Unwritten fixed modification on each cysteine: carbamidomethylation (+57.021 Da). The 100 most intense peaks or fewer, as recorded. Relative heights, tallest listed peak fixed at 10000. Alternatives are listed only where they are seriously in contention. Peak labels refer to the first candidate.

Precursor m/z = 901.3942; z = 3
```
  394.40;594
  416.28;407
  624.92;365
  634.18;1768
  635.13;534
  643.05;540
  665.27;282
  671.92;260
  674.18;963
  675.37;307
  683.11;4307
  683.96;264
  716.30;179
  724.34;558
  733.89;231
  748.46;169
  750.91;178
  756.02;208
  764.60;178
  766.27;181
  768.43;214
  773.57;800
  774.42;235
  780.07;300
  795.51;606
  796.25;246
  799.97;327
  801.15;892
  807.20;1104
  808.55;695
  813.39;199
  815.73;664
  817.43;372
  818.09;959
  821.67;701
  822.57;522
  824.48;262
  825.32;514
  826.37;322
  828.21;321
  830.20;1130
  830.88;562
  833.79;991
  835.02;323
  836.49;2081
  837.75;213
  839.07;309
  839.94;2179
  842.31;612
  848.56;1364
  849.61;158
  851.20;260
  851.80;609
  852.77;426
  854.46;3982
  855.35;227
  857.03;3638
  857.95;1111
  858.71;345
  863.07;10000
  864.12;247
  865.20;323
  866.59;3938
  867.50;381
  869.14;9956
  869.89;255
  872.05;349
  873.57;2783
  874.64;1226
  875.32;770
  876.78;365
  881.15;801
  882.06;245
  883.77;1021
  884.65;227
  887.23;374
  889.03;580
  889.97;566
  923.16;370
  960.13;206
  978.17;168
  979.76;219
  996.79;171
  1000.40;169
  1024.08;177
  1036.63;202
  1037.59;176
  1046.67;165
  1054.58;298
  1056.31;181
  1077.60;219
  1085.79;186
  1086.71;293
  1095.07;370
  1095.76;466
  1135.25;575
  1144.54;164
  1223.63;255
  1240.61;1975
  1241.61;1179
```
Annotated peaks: 416.28 y4 | 873.57 y9 | 1054.58 y10 | 683.11 y13 2+ | 773.57 y14 2+ | 1240.61 b11-H3PO4 | 866.59 b15-H3PO4 2+ | 1095.07 b20-H3PO4 2+ | 634.18 y12 2+ or y13-H3PO4 2+ | 869.14 p-H3PO4 3+ | 1241.61 b11-H3PO4 13C
Leading candidate: ADWSNRQPTTT[Phospho]PGRT[Phospho]PTSATPSGR
Confidence: 35%
Next best: ADWSNRQPTTT[Phospho]PGRTPTSAT[Phospho]PSGR (prob. 25%); ADWSNRQPTTT[Phospho]PGRTPTS[Phospho]ATPSGR (prob. 10%); ADWSNRQPTTT[Phospho]PGRTPT[Phospho]SATPSGR (prob. 10%)
The doubt is over which residue is modified.

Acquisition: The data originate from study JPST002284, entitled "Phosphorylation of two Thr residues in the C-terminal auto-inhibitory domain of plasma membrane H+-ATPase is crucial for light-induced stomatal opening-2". Source species: Arabidopsis thaliana. The sample: material: guard cell protoplasts; extract: phosphopeptide enrichment (HAMMOC titania). Enzyme: trypsin. Instrument used: LTQ Orbitrap. Fragment masses are of low resolution, good to about 0.5 m/z.